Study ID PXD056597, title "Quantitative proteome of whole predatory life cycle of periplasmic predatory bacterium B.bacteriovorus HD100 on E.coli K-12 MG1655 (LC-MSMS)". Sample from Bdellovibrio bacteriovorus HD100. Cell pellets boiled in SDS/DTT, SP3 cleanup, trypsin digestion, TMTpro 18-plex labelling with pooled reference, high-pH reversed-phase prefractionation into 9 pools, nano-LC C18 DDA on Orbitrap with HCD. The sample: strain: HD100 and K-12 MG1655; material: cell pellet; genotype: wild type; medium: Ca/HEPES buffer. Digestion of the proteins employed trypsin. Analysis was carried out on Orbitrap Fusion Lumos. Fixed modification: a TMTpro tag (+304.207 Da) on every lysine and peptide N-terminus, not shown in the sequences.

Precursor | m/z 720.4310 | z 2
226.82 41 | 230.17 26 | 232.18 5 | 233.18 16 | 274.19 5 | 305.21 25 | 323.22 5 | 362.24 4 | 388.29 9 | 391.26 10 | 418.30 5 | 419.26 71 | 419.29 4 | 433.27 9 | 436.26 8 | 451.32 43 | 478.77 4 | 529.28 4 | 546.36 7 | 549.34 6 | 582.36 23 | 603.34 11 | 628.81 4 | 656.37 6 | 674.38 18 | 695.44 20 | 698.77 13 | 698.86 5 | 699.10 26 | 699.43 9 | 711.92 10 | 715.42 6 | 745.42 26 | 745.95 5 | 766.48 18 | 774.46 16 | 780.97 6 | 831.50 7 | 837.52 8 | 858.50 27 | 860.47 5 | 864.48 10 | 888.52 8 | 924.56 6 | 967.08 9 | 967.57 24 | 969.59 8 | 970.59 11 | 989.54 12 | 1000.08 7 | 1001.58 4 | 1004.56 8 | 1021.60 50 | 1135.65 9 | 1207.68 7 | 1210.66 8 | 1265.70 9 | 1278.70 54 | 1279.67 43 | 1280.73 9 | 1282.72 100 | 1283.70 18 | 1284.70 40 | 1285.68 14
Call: NPSAALMK 99%
PTMs: only the fixed ones; Chemical formula: C51[13C]14H112N12[15N]4O17S; Theoretical neutral mass: 1438.8463 Da; Matched intensity: 36%; Bonds covered: 6 of 7; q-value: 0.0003; Organism: Bdellovibrio bacteriovorus; Precursor neutral mass: 1438.847 Da
Annotation:
419.26 → b1
1021.60 → y7
451.32 → y1
858.50 → b6
745.42 → b5
305.21 → tag ion
582.36 → y2
695.44 → y3
674.38 → b4
766.48 → y4
989.54 → b7
603.34 → b3
391.26 → a1
711.92 → parent-NH3 2+
837.52 → y5
656.37 → b4-H2O